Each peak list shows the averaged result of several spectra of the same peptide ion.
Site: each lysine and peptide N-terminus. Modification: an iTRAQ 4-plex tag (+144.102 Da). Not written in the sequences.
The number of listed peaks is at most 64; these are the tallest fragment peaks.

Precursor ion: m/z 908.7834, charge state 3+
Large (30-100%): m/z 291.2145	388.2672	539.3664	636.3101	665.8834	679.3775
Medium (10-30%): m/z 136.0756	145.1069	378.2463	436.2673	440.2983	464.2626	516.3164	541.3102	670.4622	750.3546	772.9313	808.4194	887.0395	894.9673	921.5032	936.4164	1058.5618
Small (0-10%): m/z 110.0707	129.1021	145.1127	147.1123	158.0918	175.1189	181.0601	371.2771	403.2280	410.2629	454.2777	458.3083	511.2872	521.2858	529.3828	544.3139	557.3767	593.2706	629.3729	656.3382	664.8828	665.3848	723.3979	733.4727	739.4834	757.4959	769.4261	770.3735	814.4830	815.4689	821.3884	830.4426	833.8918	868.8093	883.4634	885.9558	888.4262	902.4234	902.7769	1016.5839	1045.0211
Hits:
1) VGYGDNADEDVDKHIEYLVER (almost certain)
Modified residues: only the fixed ones
Molecular formula: C113[13C]6H182N30[15N]2O41
Monoisotopic mass: 2723.3282 Da
What each peak is:
  665.8834 y9++
  636.3101 b5
  679.3775 y5
  436.2673 a3
  808.4194 y6
  772.9313 y11++
  921.5032 y7
  136.0756 imm Y
  516.3164 y4
  936.4164 b8
  145.1069 intact tag
  464.2626 b3
  894.9673 y13++
  1058.5618 y8
  750.3546 b6
  902.4234 b14++
  403.2280 y3
  833.8918 b13++
  885.9558 y13-H2O++
  902.7769 parent-H2O+++
  175.1189 y1
  521.2858 b4
  821.3884 b7
  830.4426 y12++
  158.0918 y1-NH3
  1045.0211 y16++
  110.0707 imm H
  723.3979 y10++
  410.2629 int(KH)

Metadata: The sample was obtained from Plasmodium falciparum. Fragmentation used: HCD.